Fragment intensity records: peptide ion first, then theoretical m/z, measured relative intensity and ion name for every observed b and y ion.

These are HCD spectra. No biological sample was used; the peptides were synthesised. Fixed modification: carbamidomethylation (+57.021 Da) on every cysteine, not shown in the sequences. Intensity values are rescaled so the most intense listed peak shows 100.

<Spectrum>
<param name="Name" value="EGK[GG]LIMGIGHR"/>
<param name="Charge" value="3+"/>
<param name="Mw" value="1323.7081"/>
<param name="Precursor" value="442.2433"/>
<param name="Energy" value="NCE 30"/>
<MZ>156.593 175.119 185.103 241.645 270.156 312.178 335.676 369.199 392.218 429.209 482.283 507.276 539.305 542.293 569.829 655.377 670.345 783.429 843.439 896.513</MZ>
<rel_int>1 15 4 6 8 7 12 63 4 5 16 1 100 7 1 7 59 8 4 2</rel_int>
<annotation>"y2 2+" "y1" "y3 2+" "y4 2+" "y5 2+" "y2" "y6 2+" "y3" "y7 2+" "b3" "y4" "b9 2+" "y5" "b4" "y9 2+" "b5" "y6" "y7" "b7" "y8"</annotation>
</Spectrum>

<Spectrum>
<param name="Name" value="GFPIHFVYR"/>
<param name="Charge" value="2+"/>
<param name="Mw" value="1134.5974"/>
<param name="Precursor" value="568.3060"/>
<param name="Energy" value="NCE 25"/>
<MZ>175.119 205.097 302.150 361.193 417.735 437.251 466.261 539.795 552.293 584.319 721.378 834.462 931.515</MZ>
<rel_int>1 4 5 13 1 2 100 2 2 8 13 3 11</rel_int>
<annotation>"y1" "b2" "b3" "y5 2+" "y6 2+" "y3" "y7 2+" "y8 2+" "b5" "y4" "y5" "y6" "y7"</annotation>
</Spectrum>

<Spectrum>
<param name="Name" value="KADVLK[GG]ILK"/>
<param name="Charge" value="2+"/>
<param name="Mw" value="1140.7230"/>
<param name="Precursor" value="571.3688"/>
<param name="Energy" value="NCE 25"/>
<MZ>147.113 200.139 260.197 315.166 373.281 414.235 441.774 471.803 498.316 527.319 615.419 728.503 769.457 827.571 882.541 942.598 995.625 1013.635</MZ>
<rel_int>33 17 24 17 9 12 6 3 13 13 21 30 17 25 33 67 50 100</rel_int>
<annotation>"y1" "b2" "y2" "b3" "y3" "b4" "b7 2+" "y7 2+" "b8 2+" "b5" "y4" "y5" "b6" "y6" "b7" "y7" "b8" "y8"</annotation>
</Spectrum>

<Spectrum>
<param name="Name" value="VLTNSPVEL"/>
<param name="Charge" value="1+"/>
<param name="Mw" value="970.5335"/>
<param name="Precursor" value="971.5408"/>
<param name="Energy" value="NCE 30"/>
<MZ>213.160 261.145 314.207 360.213 428.250 457.266 515.282 544.298 612.335 711.404 840.446</MZ>
<rel_int>12 12 9 3 4 100 22 19 7 8 5</rel_int>
<annotation>"b2" "y2" "b3" "y3" "b4" "y4" "b5" "y5" "b6" "b7" "b8"</annotation>
</Spectrum>

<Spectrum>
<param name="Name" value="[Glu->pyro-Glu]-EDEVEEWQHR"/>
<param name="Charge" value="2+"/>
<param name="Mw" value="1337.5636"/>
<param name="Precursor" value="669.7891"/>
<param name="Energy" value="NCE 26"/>
<MZ>175.119 227.066 312.178 356.109 378.183 440.236 442.704 455.177 492.238 556.760 584.220 614.273 626.316 713.262 755.358 884.401 899.342 983.469 1164.459</MZ>
<rel_int>35 11 64 68 10 62 38 73 42 24 40 2 95 25 88 100 6 8 8</rel_int>
<annotation>"y1" "b2" "y2" "b3" "y5 2+" "y3" "y6 2+" "b4" "y7 2+" "y8 2+" "b5" "y9 2+" "y4" "b6" "y5" "y6" "b7" "y7" "b9"</annotation>
</Spectrum>

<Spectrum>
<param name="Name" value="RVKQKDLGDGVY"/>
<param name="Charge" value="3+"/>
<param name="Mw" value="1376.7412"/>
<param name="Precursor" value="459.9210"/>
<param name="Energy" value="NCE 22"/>
<MZ>182.081 520.796 549.307 598.841</MZ>
<rel_int>29 2 18 100</rel_int>
<annotation>"y1" "b9 2+" "b10 2+" "b11 2+"</annotation>
</Spectrum>

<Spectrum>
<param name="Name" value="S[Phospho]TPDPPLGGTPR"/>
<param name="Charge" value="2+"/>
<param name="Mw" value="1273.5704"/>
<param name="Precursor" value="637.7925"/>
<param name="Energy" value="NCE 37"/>
<MZ>175.119 272.172 349.203 373.219 397.730 430.241 487.262 600.346 697.399 794.452 909.479 1006.532</MZ>
<rel_int>4 5 21 1 79 3 17 10 32 100 9 2</rel_int>
<annotation>"y1" "y2" "y7 2+" "y3" "y8 2+" "y4" "y5" "y6" "y7" "y8" "y9" "y10"</annotation>
</Spectrum>

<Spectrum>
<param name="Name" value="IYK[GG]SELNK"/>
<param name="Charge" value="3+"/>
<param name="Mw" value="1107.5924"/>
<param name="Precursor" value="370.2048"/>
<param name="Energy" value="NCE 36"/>
<MZ>147.113 261.156 277.155 374.240 503.282 590.314 735.367 832.452</MZ>
<rel_int>53 91 6 45 20 100 3 5</rel_int>
<annotation>"y1" "y2" "b2" "y3" "y4" "y5" "b5" "y6"</annotation>
</Spectrum>